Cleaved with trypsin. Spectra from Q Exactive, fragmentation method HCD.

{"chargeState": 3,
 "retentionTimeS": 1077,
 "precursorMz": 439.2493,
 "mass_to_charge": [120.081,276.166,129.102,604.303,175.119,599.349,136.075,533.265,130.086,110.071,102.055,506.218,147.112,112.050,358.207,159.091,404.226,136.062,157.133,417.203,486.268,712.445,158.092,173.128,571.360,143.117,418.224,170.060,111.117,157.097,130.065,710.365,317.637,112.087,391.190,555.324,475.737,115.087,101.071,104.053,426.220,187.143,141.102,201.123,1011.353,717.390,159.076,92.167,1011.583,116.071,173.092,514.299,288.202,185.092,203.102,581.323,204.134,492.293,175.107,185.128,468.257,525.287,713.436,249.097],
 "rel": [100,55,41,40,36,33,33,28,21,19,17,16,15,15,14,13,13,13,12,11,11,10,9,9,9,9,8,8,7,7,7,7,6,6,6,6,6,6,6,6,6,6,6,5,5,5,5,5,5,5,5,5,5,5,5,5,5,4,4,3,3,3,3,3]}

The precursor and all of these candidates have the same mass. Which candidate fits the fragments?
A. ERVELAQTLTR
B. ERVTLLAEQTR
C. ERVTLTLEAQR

Candidate B.

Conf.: 99%
Fragment ions:
* 101.071 = immonium Q
* 102.055 = a1+
* 112.087 = immonium R-NH3
* 158.092 = y1-NH3+
* 175.119 = y1+
* 276.166 = y2+
* 404.226 = y3+
* 468.257 = b4-H2O+
* 486.268 = b4+
* 533.265 = y4+
* 571.360 = a5+
* 599.349 = b5+
* 604.303 = y5+
* 712.445 = b6+
* 717.390 = y6+